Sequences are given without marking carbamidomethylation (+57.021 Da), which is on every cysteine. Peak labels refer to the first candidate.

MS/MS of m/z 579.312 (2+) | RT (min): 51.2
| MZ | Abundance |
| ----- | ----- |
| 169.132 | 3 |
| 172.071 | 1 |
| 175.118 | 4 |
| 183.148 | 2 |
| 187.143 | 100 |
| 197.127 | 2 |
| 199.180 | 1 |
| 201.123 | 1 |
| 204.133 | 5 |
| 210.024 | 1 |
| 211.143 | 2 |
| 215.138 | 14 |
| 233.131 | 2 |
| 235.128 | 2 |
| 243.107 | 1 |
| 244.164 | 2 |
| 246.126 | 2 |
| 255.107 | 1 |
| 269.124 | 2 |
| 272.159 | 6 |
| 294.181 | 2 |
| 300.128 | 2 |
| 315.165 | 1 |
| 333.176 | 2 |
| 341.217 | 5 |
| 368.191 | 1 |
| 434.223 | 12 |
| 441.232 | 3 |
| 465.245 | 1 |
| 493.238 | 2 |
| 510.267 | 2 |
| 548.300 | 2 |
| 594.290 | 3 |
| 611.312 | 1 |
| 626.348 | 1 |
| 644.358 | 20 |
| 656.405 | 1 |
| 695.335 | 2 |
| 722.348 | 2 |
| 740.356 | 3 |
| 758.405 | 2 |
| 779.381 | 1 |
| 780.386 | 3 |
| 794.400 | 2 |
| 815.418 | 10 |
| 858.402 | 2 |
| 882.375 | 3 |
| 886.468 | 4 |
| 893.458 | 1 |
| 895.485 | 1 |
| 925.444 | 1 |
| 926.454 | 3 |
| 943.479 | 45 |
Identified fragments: none made
Sequence: no reliable match
Precursor neutral mass: 1156.609 Da

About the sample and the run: The digestion used trypsin. Spectra from Q Exactive.